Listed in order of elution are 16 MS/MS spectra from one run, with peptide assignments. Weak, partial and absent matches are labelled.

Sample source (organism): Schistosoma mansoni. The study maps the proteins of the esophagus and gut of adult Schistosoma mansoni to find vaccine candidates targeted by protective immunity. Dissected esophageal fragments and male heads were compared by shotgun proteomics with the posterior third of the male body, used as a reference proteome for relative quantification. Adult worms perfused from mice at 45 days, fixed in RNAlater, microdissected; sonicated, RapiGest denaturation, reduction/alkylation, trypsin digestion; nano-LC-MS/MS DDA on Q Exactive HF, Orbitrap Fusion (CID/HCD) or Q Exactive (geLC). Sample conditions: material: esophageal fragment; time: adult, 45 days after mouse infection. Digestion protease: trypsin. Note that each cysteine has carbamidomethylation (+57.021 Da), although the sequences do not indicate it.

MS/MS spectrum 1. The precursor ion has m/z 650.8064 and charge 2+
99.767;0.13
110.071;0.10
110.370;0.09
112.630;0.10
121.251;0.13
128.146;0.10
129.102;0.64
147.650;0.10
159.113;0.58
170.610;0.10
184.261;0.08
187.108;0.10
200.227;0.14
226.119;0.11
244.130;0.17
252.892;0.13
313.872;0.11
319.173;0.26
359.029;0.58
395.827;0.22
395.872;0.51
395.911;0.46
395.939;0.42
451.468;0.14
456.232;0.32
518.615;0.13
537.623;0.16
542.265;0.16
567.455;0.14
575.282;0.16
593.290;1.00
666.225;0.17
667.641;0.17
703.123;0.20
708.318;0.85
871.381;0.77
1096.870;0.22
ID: SVDKYDHHGSR
How sure: firm, 99%
Next best: none in contention
Mass error: +2.0 ppm
Neutral mass: 1299.598 Da
Peak identities:
  319.17 y3
  456.23 y4
  871.38 y7
  187.11 b2
  593.29 b5
  708.32 b6
  575.28 b5-H2O
  159.11 a2
  244.13 int. DK
  110.07 Imm-H

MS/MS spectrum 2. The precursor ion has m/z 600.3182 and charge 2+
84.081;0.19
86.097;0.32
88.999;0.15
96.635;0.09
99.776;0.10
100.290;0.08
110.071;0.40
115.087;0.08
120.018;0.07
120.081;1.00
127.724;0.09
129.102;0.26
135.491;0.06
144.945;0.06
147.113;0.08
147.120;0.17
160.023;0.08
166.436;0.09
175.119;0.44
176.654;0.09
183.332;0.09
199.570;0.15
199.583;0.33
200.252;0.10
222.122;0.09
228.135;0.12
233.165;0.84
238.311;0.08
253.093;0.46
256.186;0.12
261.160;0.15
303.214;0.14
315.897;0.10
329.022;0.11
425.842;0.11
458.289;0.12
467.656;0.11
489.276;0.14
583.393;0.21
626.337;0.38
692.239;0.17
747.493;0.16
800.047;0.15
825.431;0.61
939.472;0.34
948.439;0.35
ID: FLNAQHADRK
How sure: firm, 99%
Next best: none in contention
Mass error: +1.0 ppm
Neutral mass: 1198.622 Da
Peak identities:
  147.11 y1
  303.21 y2
  489.28 y4
  626.34 y5
  825.43 y7
  939.47 y8
  261.16 b2
  129.10 y1-H2O
  233.17 a2
  228.14 int. LN
  84.08 Imm-K-NH3
  86.10 Imm-L/I
  110.07 Imm-H
  120.08 Imm-F

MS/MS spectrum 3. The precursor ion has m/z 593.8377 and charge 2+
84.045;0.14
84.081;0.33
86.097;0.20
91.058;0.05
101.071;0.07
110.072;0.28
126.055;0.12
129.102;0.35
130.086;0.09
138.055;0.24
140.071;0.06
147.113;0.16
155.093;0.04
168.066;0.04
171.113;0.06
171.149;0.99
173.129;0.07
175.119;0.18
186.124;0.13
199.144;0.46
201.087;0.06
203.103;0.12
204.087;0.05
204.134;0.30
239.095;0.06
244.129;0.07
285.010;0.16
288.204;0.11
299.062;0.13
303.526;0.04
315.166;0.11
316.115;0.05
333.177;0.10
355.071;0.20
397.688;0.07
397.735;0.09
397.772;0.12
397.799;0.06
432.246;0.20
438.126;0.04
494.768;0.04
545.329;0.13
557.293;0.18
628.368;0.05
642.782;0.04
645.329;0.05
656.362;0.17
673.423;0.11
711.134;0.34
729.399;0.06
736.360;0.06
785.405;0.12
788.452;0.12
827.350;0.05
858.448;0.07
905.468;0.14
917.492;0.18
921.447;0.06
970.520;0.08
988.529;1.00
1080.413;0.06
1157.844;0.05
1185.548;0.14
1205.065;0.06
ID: VVAEDKIVEGK
How sure: firm, 99%
Next best: none in contention
Mass error: +0.3 ppm
Neutral mass: 1185.661 Da
Peak identities:
  147.11 y1
  204.13 y2
  333.18 y3
  432.25 y4
  545.33 y5
  673.42 y6
  788.45 y7
  917.49 y8
  988.53 y9
  494.77 y9²⁺
  199.14 b2
  129.10 y1-H2O
  130.09 y1-NH3
  186.12 y2-H2O
  315.17 y3-H2O
  970.52 y9-H2O
  171.15 a2
  171.11 int. VA
  201.09 int. AE
  244.13 int. DK
  316.12 int. AED
  84.05 Imm-E-H2O
  84.08 Imm-K-NH3
  86.10 Imm-L/I

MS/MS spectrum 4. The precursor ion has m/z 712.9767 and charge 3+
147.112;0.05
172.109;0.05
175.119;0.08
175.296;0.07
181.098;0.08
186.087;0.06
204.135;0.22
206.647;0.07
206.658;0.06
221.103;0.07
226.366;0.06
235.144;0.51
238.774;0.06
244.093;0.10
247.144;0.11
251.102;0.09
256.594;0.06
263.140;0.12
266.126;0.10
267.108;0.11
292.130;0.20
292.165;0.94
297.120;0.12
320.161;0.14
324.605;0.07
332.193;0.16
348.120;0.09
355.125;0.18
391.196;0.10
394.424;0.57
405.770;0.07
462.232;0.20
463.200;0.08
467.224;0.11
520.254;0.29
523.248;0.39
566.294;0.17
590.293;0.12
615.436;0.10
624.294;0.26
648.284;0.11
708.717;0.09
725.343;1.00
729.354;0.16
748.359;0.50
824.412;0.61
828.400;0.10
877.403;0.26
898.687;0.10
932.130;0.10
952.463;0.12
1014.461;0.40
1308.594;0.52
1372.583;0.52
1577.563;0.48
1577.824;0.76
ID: VYQAGGMPGGM[Oxidation]HEASDAGGGSGK
How sure: tentative, 45%
Next best: VYQAGGM[Oxidation]PGGMHEASDAGGGSGK - tentative, 45%
Neutral mass: 2135.908 Da
Peak identities (best match):
  147.11 y1
  204.14 y2
  648.28 y8
  263.14 b2
  391.20 b3
  462.23 b4
  235.14 a2
Looks chimeric with: ISHEVYQSNEQVTTSSSSR, charge 3, m/z 713.67; its peaks: y1 175.12, b4 467.22, y5 523.25, b5 566.29, y6 624.29, y7 725.34, b6 729.35, y8 824.41, y9 952.46

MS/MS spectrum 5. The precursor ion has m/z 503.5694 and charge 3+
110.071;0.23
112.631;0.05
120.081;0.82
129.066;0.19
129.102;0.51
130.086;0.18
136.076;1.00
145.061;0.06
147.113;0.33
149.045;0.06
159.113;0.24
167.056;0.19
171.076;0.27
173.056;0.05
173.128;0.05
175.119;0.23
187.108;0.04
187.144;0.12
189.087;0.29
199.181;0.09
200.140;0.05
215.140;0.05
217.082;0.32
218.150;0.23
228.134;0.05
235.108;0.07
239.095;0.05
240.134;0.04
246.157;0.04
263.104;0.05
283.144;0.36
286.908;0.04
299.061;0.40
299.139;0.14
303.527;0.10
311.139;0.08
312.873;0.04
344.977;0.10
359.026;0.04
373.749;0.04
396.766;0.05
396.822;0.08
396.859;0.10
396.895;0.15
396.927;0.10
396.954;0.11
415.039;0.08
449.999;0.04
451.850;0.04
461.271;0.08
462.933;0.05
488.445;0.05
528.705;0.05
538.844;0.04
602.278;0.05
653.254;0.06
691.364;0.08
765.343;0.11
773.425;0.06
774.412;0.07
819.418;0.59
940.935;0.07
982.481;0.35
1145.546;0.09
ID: TDFYYGATEKDAK
How sure: firm, 99%
Next best: none in contention
Mass error: +2.2 ppm
Neutral mass: 1507.686 Da
Peak identities:
  147.11 y1
  218.15 y2
  461.27 y4
  691.36 y6
  819.42 y8
  982.48 y9
  1145.55 y10
  217.08 b2
  129.10 y1-H2O
  130.09 y1-NH3
  200.14 y2-H2O
  189.09 a2
  129.07 int. GA
  235.11 int. DF-CO
  263.10 int. DF
  283.14 int. FY-CO
  311.14 int. FY
  120.08 Imm-F
  136.08 Imm-Y

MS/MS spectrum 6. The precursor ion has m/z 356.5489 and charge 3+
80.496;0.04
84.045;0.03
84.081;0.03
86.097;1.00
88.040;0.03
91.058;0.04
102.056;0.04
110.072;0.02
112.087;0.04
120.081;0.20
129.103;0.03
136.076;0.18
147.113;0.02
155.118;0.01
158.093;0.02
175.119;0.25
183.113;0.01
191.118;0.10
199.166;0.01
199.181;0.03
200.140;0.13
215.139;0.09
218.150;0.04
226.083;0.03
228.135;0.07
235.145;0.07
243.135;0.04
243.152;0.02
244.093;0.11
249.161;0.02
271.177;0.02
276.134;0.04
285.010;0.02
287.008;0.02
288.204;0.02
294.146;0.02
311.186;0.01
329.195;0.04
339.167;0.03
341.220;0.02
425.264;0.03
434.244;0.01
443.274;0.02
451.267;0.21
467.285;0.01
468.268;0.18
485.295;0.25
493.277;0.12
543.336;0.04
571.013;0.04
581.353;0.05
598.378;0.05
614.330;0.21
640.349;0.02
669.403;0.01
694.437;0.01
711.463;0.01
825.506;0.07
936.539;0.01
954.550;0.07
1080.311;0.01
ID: IENLLPGRR
How sure: firm, 99%
Next best: none in contention
Mass error: +0.1 ppm
Neutral mass: 1066.625 Da
Peak identities:
  175.12 y1
  485.30 y4
  243.15 y4²⁺
  598.38 y5
  711.46 y6
  825.51 y7
  954.55 y8
  243.14 b2
  158.09 y1-NH3
  467.29 y4-H2O
  468.27 y4-NH3
  581.35 y5-NH3
  694.44 y6-NH3
  936.54 y8-H2O
  339.17 b3-H2O
  215.14 a2
  200.14 int. NL-CO
  226.08 int. EN-H2O
  228.14 int. NL
  244.09 int. EN
  341.22 int. NLL
  84.05 Imm-E-H2O
  86.10 Imm-L/I
  102.06 Imm-E
  112.09 Imm-R-NH3

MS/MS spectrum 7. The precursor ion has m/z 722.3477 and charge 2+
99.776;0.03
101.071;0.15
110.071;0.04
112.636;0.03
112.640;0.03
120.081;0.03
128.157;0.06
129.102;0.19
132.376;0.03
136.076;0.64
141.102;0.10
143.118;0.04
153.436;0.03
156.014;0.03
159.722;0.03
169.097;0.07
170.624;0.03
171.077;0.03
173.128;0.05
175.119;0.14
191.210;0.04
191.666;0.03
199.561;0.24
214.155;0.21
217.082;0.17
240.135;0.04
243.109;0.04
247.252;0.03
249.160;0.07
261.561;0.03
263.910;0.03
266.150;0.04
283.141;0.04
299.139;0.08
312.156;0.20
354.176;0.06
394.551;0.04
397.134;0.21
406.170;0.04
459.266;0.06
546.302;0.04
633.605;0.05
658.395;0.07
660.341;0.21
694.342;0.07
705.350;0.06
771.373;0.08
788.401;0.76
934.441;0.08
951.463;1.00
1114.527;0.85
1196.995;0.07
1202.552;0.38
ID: ESIYYQNSGNLR
How sure: firm, 99%
Next best: none in contention
Mass error: +1.3 ppm
Neutral mass: 1442.681 Da
Peak identities:
  175.12 y1
  459.27 y4
  546.30 y5
  660.34 y6
  788.40 y7
  951.46 y8
  1114.53 y9
  217.08 b2
  771.37 y7-NH3
  934.44 y8-NH3
  312.16 b3-H2O
  243.11 int. QN
  406.17 int. YQN
  101.07 Imm-Q
  136.08 Imm-Y

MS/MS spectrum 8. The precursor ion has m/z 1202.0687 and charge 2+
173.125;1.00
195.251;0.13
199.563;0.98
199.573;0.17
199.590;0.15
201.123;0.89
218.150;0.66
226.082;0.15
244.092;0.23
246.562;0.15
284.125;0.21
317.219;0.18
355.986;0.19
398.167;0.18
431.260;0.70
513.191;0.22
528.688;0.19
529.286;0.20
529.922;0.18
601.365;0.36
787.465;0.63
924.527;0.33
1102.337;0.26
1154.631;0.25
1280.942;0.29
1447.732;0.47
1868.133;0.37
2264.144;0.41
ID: SIENPADNDMYTQHSVAVNVAK
How sure: good, 90%
Next best: none in contention
Mass error: +2.3 ppm
Neutral mass: 2402.123 Da
Peak identities:
  218.15 y2
  317.22 y3
  431.26 y4
  601.37 y6
  787.47 y8
  924.53 y9
  1447.73 y13
  201.12 b2
  173.13 a2
  226.08 int. EN-H2O
  244.09 int. EN
  284.13 int. PAD
  398.17 int. NPAD
  513.19 int. PADND

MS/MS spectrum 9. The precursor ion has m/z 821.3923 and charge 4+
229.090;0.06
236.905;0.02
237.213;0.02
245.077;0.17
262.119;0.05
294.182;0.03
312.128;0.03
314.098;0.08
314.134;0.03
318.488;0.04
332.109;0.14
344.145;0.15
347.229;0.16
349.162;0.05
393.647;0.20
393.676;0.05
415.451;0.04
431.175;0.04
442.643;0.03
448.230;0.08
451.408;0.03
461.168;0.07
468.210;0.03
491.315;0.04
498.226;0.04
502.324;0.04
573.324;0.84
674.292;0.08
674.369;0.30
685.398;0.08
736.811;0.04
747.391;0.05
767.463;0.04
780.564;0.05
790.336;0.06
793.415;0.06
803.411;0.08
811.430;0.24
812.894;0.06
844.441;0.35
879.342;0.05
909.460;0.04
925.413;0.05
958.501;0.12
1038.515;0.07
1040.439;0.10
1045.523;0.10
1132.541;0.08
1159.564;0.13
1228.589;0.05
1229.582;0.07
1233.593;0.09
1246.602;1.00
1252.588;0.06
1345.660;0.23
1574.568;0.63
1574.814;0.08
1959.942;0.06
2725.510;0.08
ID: VDESFNPNHVIQNNNNTVSNSFHTPESIK
How sure: good, 90%
Next best: none in contention
Mass error: +1.9 ppm
Neutral mass: 3281.540 Da
Peak identities:
  347.23 y3
  573.32 y5
  674.37 y6
  811.43 y7
  958.50 y8
  1045.52 y9
  1159.56 y10
  1246.60 y11
  1345.66 y12
  344.15 b3
  431.18 b4
  1040.44 b9
  1252.59 b11
  793.42 y7-H2O
  1228.59 y11-H2O
  1229.58 y11-NH3
  229.09 int. NN
  245.08 int. DE
  262.12 int. FN
  314.10 int. DES-H2O
  314.13 int. PES
  332.11 int. DES
  349.16 int. PNH
  448.23 int. PNHV

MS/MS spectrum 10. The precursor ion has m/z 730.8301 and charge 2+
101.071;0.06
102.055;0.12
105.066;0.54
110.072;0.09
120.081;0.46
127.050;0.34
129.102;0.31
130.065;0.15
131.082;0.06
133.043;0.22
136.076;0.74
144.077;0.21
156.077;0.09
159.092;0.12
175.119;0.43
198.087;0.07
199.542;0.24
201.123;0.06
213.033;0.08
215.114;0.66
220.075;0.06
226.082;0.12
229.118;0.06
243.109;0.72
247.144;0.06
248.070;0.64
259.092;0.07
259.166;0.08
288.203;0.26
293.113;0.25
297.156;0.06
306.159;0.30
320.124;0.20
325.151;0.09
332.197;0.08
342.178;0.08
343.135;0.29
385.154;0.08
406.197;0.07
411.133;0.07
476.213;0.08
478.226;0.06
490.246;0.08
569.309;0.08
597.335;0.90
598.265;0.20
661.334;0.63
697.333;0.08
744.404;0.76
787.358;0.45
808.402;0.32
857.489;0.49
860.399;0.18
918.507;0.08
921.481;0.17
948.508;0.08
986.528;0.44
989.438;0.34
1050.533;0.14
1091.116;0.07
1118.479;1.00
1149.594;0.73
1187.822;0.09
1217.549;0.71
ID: SCYELFPM[Oxidation]ELR
How sure: firm, 99%
Next best: none in contention
Mass error: -1.3 ppm
Neutral mass: 1459.646 Da
Peak identities:
  175.12 y1
  288.20 y2
  661.33 y5
  808.40 y6
  921.48 y7
  1050.53 y8
  248.07 b2
  411.13 b3
  597.34 y5-CH4SO
  744.40 y6-CH4SO
  857.49 y7-CH4SO
  986.53 y8-CH4SO
  1149.59 y9-CH4SO
  220.08 a2
  406.20 int. YEL
  102.06 Imm-E
  120.08 Imm-F
  133.04 Imm-C(cam)
  136.08 Imm-Y

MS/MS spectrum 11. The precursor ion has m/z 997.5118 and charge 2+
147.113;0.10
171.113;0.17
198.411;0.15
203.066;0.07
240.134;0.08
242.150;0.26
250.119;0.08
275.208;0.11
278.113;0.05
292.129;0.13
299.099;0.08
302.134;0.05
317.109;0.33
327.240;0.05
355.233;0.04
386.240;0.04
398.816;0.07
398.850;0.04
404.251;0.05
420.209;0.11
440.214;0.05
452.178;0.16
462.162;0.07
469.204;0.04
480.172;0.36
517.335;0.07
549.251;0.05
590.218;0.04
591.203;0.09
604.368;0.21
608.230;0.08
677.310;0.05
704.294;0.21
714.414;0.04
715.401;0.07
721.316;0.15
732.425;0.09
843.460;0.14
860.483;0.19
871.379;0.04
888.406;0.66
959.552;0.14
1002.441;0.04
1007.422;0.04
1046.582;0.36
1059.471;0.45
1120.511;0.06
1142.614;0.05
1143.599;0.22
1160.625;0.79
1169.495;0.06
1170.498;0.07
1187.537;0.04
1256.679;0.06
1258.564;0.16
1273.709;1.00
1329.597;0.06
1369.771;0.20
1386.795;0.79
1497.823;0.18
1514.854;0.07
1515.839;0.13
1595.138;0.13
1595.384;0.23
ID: DSNYQLLNSVQQSLEKK
How sure: firm, 99%
Next best: none in contention
Mass error: -1.3 ppm
Neutral mass: 1993.009 Da
Peak identities:
  147.11 y1
  275.21 y2
  404.25 y3
  517.34 y4
  604.37 y5
  732.43 y6
  860.48 y7
  959.55 y8
  1046.58 y9
  1160.63 y10
  1273.71 y11
  1386.80 y12
  1514.85 y13
  203.07 b2
  317.11 b3
  480.17 b4
  608.23 b5
  721.32 b6
  386.24 y3-H2O
  714.41 y6-H2O
  715.40 y6-NH3
  843.46 y7-NH3
  1142.61 y10-H2O
  1143.60 y10-NH3
  1256.68 y11-NH3
  1369.77 y12-NH3
  1497.82 y13-NH3
  299.10 b3-H2O
  462.16 b4-H2O
  590.22 b5-H2O
  591.20 b5-NH3
  704.29 b6-NH3
  452.18 a4
  250.12 int. NY-CO
  278.11 int. NY
  292.13 int. YQ
Looks chimeric with: VAAISETEDGFESVDLAAQGNPNQEGTDK, charge 3, m/z 998.13; its peaks: b2 171.11, b3 242.15, b4 355.23, y4 420.21, y5 549.25, y6 677.31, y8 888.41, y10 1059.47, b11 1120.51, y12 1258.56, y13 1329.60

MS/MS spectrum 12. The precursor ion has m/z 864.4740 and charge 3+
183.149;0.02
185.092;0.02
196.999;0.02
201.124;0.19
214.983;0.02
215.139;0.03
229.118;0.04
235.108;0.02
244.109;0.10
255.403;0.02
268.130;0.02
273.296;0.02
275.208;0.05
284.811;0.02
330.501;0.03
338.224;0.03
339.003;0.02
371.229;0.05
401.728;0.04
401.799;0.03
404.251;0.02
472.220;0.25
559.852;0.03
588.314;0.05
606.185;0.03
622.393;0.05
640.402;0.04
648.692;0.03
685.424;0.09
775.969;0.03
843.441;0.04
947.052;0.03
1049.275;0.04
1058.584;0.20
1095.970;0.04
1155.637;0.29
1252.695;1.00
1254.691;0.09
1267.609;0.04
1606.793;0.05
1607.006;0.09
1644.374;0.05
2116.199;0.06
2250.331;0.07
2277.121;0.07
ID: DIWGVEPSTIKLPPPFEPAIEKK
How sure: good, 90%
Next best: none in contention
Mass error: -1.7 ppm
Neutral mass: 2590.400 Da
Peak identities:
  275.21 y2
  404.25 y3
  685.42 y6
  1058.58 y9
  1155.64 y10
  1252.70 y11
  229.12 b2
  472.22 b4
  201.12 a2
  185.09 int. PS
  215.14 int. TI
  244.11 int. WG
  371.23 int. IEK
  640.40 int. PSTIKL

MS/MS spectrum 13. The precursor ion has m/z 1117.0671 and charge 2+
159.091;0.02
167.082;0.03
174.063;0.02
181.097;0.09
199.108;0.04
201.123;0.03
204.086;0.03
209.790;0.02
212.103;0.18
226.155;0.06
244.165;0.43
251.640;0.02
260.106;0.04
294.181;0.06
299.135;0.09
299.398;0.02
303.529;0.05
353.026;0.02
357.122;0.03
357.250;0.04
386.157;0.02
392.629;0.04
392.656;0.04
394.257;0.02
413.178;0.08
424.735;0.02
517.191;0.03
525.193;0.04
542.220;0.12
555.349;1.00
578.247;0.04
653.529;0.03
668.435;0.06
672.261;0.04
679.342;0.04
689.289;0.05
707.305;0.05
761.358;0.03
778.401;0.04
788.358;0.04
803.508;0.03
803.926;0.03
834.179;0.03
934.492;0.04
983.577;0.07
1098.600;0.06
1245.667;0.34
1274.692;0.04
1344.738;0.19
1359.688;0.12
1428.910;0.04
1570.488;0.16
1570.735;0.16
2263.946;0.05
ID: VTPNSNEFVFDESVIPTLPK
How sure: good, 90%
Next best: none in contention
Mass error: -5.3 ppm
Neutral mass: 2232.120 Da
Peak identities:
  244.17 y2
  357.25 y3
  555.35 y5
  668.44 y6
  983.58 y9
  1098.60 y10
  1245.67 y11
  1344.74 y12
  201.12 b2
  226.16 y2-H2O
  181.10 int. TP-H2O
  199.11 int. TP
  212.10 int. PN
  299.14 int. PNS
  413.18 int. PNSN
  542.22 int. PNSNE
  689.29 int. PNSNEF

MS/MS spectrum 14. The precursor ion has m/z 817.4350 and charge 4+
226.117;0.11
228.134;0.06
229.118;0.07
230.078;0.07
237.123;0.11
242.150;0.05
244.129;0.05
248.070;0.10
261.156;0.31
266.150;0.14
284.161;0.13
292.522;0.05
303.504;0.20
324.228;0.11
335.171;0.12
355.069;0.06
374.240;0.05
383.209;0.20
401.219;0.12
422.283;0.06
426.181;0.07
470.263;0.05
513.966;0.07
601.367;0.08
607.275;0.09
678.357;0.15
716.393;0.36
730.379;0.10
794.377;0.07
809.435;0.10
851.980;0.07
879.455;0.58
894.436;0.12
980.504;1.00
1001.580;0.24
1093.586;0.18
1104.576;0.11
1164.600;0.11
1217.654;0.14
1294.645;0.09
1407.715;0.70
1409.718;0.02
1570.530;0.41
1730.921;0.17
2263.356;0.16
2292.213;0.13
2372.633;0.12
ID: ITWLTDPKDSHLPLIPVSCLTYDNLLNK
How sure: good, 90%
Next best: none in contention
Mass error: +1.6 ppm
Neutral mass: 3265.711 Da
Peak identities:
  261.16 y2
  374.24 y3
  601.37 y5
  716.39 y6
  879.46 y7
  980.50 y8
  1093.59 y9
  401.22 b3
  730.38 b6
  1294.65 b11
  1407.72 b12
  809.44 b14²⁺
  244.13 y2-NH3
  383.21 b3-H2O
  228.13 int. NL
  230.08 int. DN
  248.07 int. SC
  266.15 int. PVS-H2O
  284.16 int. PVS
  324.23 int. LPL
  678.36 int. PKDSHL

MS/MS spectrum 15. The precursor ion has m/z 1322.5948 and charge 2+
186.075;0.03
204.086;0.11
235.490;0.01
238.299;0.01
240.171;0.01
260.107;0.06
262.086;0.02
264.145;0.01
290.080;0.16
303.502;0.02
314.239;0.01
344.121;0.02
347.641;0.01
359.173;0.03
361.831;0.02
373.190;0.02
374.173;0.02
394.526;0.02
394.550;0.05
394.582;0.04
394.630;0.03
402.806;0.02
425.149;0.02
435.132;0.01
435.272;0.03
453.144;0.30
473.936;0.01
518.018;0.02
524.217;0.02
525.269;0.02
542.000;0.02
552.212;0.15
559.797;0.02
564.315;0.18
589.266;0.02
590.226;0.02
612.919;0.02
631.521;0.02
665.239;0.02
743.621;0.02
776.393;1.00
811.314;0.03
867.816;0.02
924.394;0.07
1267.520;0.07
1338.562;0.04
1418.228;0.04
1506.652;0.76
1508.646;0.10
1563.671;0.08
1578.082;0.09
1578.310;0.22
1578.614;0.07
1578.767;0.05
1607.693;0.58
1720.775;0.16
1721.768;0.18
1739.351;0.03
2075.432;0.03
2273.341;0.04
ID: CEYVMQLITPAACSEDPDELFR
How sure: firm, 99%
Next best: none in contention
Mass error: +3.6 ppm
Neutral mass: 2643.175 Da
Peak identities:
  435.27 y3
  564.32 y4
  776.39 y6
  1267.52 y10
  1338.56 y11
  1506.65 y13
  1607.69 y14
  1720.78 y15
  290.08 b2
  453.14 b3
  552.21 b4
  811.31 b6
  924.39 b7
  435.13 b3-H2O
  665.24 b5-H2O
  262.09 a2
  425.15 a3
  524.22 a4
  260.11 int. MQ
  359.17 int. VMQ
  373.19 int. MQL
  1721.77 y15 isotope

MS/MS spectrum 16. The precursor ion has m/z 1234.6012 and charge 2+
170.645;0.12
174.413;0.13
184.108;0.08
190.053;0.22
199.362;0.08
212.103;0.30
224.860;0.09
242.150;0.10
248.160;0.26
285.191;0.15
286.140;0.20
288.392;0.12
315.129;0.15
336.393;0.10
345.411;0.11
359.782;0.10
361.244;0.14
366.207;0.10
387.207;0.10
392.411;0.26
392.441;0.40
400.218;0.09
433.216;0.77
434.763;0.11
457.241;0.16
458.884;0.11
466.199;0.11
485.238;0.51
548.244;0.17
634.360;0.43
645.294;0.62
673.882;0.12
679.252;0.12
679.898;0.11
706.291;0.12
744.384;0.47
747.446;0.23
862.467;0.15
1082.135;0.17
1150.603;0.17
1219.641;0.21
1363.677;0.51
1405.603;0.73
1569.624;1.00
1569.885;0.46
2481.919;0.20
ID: DGIAAGIFNDMGSGSNVDICIITK
How sure: good, 90%
Next best: none in contention
Mass error: +6.3 ppm
Neutral mass: 2467.188 Da
Peak identities:
  248.16 y2
  361.24 y3
  634.36 y5
  747.45 y6
  862.47 y7
  1219.64 y11
  1363.68 y13
  286.14 b3
  485.24 b6
  457.24 a6
  242.15 int. GIA
  387.21 int. ICI